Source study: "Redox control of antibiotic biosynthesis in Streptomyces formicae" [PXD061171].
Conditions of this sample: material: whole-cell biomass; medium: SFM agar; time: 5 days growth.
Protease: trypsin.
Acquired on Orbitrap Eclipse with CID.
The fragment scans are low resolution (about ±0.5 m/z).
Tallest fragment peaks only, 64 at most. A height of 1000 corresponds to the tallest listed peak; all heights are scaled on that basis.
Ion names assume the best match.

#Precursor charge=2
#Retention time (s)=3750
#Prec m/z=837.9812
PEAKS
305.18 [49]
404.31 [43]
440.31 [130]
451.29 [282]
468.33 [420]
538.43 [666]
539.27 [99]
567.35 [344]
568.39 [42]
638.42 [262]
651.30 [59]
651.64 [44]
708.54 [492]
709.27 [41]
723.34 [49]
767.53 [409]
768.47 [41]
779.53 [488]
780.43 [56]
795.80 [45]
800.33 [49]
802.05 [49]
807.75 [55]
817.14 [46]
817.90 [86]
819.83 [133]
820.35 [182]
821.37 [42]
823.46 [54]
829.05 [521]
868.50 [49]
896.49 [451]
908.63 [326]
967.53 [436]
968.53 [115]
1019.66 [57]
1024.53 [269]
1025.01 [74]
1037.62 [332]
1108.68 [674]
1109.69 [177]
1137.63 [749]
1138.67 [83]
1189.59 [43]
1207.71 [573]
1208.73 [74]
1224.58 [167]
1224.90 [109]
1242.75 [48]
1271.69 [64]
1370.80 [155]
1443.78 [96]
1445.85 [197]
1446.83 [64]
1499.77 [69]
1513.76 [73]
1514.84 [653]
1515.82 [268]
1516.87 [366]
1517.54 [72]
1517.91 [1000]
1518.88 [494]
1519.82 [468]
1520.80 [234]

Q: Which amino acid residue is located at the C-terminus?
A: Lysine, symbol K.

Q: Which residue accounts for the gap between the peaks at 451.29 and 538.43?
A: Difference 87.14, in line with serine (S) (residue mass 87.03).

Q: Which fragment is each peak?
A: 440.31 is a1+, 451.29 is y1+, 468.33 is b1+, 538.43 is y2+, 539.27 is y2+ isotope, 567.35 is b2+, 568.39 is b2+ isotope, 638.42 is b3+, 651.64 is y3+, 708.54 is y4+, 767.53 is b4+, 768.47 is b4+ isotope, 779.53 is y5+, 780.43 is y5+ isotope, 829.05 is parent-H2O++, 868.50 is a5+, 896.49 is b5+, 908.63 is y6+, 967.53 is b6+, 968.53 is b6+ isotope, 1019.66 is y7-H2O+, 1024.53 is b7+, 1037.62 is y7+, 1108.68 is y8+, 1109.69 is y8+ isotope, 1137.63 is b8+, 1138.67 is b8+ isotope, 1207.71 is y9+, 1208.73 is y9+ isotope, 1224.58 is b9+

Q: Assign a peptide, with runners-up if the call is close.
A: [+304.2071]-YVAEEAGISK[+304.2071]
Posterior probability: 0.99
Alternatives: none

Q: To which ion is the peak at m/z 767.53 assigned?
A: At m/z 767.53: b4+, corresponding to the first 4 residues (YVAE), charge 1+.

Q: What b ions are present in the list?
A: b1, b2, b3, b4, b5, b6, b7, b8 and b9.